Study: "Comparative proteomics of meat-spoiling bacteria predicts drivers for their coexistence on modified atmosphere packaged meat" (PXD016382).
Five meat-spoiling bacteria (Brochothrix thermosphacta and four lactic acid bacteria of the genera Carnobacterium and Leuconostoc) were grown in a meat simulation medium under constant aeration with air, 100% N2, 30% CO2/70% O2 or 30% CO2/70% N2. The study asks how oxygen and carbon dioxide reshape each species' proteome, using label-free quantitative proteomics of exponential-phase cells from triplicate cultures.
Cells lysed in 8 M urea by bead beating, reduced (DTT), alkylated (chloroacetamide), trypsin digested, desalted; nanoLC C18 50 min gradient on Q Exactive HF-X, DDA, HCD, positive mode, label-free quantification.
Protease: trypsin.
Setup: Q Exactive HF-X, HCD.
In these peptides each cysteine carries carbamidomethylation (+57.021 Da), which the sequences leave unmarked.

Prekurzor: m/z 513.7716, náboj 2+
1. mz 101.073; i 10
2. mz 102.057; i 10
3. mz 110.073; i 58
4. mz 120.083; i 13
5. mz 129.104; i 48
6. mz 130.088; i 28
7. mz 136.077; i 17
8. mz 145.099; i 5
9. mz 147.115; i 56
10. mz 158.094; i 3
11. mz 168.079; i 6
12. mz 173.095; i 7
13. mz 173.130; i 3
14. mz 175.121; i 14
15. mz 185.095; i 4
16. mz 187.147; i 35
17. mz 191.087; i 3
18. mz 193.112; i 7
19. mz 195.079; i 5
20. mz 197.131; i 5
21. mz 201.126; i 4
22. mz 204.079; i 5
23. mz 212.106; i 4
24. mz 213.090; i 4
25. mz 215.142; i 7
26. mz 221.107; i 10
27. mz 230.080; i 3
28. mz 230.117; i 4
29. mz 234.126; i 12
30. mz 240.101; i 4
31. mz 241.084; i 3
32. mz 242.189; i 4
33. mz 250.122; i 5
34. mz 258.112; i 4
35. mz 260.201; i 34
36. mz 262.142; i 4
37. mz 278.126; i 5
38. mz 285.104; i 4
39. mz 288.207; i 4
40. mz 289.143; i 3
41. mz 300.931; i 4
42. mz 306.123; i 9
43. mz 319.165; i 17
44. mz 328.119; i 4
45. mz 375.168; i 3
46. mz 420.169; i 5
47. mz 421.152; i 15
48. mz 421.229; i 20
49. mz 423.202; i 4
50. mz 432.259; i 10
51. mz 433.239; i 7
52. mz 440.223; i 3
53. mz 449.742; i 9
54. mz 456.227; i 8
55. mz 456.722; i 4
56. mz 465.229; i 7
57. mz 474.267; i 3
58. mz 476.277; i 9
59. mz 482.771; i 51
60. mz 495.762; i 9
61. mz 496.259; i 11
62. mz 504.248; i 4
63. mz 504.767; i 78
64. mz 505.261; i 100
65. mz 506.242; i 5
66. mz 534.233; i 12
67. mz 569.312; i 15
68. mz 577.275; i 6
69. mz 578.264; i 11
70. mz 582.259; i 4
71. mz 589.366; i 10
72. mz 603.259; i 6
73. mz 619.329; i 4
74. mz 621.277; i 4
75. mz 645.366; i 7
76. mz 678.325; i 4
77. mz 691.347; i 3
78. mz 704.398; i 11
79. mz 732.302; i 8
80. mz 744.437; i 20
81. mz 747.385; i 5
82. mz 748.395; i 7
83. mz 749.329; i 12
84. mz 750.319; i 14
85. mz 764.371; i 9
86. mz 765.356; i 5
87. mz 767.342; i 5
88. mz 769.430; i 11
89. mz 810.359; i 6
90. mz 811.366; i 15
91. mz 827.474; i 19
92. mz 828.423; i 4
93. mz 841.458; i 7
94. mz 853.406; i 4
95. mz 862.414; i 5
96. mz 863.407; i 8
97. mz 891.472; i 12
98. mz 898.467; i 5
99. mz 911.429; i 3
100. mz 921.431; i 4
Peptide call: QGHDLSELK
ID confidence: secure
Alternatives: none in contention
Precursor error: +14.1 ppm; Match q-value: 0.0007; Measured neutral mass: 1025.529 Da; Order taken from the database: S6-E7
Labelled peaks: 147.115 y1, 260.201 y2, 476.277 y4, 589.366 y5, 704.398 y6, 841.458 y7, 421.229 y7^2, 898.467 y8, 449.742 y8^2, 767.342 b7, 129.104 y1-H2O, 130.088 y1-NH3, 242.189 y2-H2O, 168.079 b2-H2O, 306.123 b3-NH3, 420.169 b4-H2O, 421.152 b4-NH3, 534.233 b5-NH3, 621.277 b6-NH3, 749.329 b7-H2O, 750.319 b7-NH3, 375.168 b7-H2O^2, 862.414 b8-H2O, 863.407 b8-NH3, 101.073 a1, 158.094 a2, 504.767 precursor-H2O^2, 505.261 precursor-NH3^2, 173.130 int. LS-CO, 201.126 int. LS, 423.202 int. GHDL, 102.057 Imm-E, 110.073 Imm-H